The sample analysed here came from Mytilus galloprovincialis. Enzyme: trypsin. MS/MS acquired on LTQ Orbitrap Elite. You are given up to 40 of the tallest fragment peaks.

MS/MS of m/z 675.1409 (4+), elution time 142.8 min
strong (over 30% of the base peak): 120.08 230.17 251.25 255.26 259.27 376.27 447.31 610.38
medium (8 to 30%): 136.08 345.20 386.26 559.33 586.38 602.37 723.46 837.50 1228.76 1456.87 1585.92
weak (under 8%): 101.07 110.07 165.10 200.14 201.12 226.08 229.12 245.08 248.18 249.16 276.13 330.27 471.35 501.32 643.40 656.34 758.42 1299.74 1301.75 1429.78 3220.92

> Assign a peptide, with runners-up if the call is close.
* IK[TMT6plex]DGK[TMT6plex]LDIDEFQNLYAK[TMT6plex]	very high, 99%

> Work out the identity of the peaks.
| m/z | ion |
|---|---|
| 101.07 | Imm-Q |
| 120.08 | Imm-F |
| 136.08 | Imm-Y |
| 201.12 | int. LD-CO |
| 229.12 | int. LD |
| 230.17 | tag ion |
| 245.08 | int. DE |
| 276.13 | int. FQ |
| 376.27 | y1+ |
| 447.31 | y2+ |
| 471.35 | b2+ |
| 586.38 | b3+ |
| 610.38 | y3+ |
| 643.40 | b4+ |
| 723.46 | y4+ |
| 837.50 | y5+ |
| 1228.76 | b7+ |
| 1456.87 | b9+ |
| 1585.92 | b10+ |

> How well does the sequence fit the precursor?
A theoretical m/z of 675.1412 puts the error at -0.5 ppm.